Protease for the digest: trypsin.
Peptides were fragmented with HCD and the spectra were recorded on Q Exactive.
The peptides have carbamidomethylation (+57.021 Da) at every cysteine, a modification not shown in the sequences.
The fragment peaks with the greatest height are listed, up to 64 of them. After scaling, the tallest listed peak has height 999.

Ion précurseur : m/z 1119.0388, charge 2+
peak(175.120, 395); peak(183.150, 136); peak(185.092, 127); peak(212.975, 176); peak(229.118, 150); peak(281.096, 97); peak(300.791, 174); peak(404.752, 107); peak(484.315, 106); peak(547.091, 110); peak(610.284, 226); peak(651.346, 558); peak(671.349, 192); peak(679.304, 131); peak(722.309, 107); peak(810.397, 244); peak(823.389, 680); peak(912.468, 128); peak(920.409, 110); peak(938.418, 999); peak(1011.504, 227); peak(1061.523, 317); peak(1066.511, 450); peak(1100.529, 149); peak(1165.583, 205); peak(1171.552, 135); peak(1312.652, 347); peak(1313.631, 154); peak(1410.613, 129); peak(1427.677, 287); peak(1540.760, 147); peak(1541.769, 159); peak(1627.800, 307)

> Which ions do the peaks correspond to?
y1	175.120
y5	651.346
y7	823.389
y8	938.418
y9	1066.511
y10	1165.583
y11	1312.652
y12	1427.677
y13	1540.760
y14	1627.800
y16++	912.468
y20++	1061.523
b7	610.284
b9	810.397
b12	1171.552
y8-H2O	920.409
b8-H2O	679.304
a2	185.092
internal LD	229.118
y13 13C	1541.769

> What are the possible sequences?
DPSGGPVSLDFVKN[Deamidated]GDYALER
Probability: 0.99